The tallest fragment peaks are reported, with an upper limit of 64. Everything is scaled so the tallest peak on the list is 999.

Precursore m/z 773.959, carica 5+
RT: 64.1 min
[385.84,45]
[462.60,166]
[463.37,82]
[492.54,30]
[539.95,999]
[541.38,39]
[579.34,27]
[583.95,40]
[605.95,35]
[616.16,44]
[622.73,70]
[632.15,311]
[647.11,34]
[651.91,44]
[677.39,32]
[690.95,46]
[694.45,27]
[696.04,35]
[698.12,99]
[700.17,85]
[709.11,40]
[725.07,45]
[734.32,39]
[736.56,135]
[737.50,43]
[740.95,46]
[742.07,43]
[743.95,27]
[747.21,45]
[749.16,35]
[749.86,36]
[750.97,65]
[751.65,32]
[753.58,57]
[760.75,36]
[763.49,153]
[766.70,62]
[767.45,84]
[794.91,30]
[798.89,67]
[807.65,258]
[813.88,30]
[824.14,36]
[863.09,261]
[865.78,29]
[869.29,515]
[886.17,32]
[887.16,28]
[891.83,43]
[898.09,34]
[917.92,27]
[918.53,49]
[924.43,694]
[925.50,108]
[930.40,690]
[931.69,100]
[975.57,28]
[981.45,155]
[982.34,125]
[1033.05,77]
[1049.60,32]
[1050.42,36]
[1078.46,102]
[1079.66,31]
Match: [+229.1629]-RDSDMASHIQQPGGHGNPGPAPSPS[+79.9663]PGPGPGPGASER, low or [+229.1629]-RDSDMASHIQQPGGHGNPGPAPS[+79.9663]PSPGPGPGPGASER, low
Protein match: Asc-type amino acid transporter 1 (Slc7a10, P63115); Residues: 3-39; Measured neutral mass: 3864.759 Da
Fragment annotation under the best match:
616.16	y6
924.43	y10
981.45	y11
1078.46	y12
539.95	y12^2
930.40	b25^3
925.50	y10+i
1079.66	y12+i

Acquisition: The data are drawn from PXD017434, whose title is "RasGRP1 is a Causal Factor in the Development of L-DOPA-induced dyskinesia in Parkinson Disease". Species of origin: Mus musculus. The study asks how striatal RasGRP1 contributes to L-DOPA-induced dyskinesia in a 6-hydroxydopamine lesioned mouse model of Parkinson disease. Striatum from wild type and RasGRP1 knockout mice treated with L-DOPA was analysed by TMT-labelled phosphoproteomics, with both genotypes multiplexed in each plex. Experimental condition: material: striatum; treatment: L-DOPA; extract: phosphopeptide enrichment (Fe-NTA). Protease for the digest: trypsin. Fragment spectra were generated by CID and measured on Orbitrap Fusion. Fragments were measured at unit resolution, so match them within 0.5 m/z.